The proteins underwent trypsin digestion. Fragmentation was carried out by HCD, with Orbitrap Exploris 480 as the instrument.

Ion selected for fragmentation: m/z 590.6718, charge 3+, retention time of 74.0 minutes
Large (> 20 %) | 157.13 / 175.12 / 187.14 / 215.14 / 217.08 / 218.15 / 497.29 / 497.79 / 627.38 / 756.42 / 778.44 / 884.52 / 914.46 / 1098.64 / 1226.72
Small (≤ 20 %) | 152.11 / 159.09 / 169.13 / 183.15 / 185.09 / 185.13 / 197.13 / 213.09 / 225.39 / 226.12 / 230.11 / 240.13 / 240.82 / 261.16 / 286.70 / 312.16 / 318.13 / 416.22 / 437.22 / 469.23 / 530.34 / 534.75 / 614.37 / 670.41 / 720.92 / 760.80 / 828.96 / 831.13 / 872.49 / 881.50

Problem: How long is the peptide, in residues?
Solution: 17 residues.

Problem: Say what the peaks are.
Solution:
y2 218.15
y5 530.34
y6 627.38
y7 756.42
y8 884.52
y10 1098.64
y12 1226.72
y13^2+ 670.41
y14^2+ 720.92
y15^2+ 778.44
y16^2+ 828.96
b2 215.14
b2-H2O 197.13
b3-H2O 312.16
a2 187.14
AL-CO internal 157.13
AL internal 185.13
TD internal 217.08
GAT internal 230.11
TDT internal 318.13

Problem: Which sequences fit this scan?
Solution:
#1 LTDTLGATLKEPALQAK | almost certain

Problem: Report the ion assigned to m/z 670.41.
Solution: The ion y13^2+ gives the peak at m/z 670.41; it corresponds to the last 13 residues (LGATLKEPALQAK), charge 2+.